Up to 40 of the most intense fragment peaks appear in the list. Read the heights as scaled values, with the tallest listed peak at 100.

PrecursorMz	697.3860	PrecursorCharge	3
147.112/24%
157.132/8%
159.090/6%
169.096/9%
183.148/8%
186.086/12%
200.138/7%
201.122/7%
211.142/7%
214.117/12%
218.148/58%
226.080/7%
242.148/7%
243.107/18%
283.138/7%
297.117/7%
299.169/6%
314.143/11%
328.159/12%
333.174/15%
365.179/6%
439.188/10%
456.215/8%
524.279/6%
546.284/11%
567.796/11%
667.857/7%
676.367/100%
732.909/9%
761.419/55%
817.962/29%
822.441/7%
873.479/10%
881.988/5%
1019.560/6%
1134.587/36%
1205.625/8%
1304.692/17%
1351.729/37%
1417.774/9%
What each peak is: y1 = 147.11; y2 = 218.15; y3 = 333.17; y6 = 546.28; y12 = 1351.73; y12^2 = 676.37; y13^2 = 732.91; y14^2 = 761.42; y15^2 = 817.96; y16^2 = 881.99; b3 = 214.12; b4 = 328.16; b5 = 456.22; y2-H2O = 200.14; y2-NH3 = 201.12; y12-NH3^2 = 667.86; y16-NH3^2 = 873.48; b5-NH3 = 439.19; internal-IP-CO = 183.15; internal-AN = 186.09; internal-IP = 211.14; internal-QL = 242.15; internal-NQ = 243.11; internal-QLG = 299.17; internal-ANQ = 314.14
Top hit: AAANQLGIPLYRYLGGVN(deam)AK, near certain
Mods: deamidation on N18
Molecular formula: C95H152N26O27
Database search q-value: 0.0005
Observed mass: 2089.136 Da

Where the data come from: Digestion of the proteins employed trypsin. Spectra were acquired by HCD fragmentation; the instrument was Q Exactive Plus.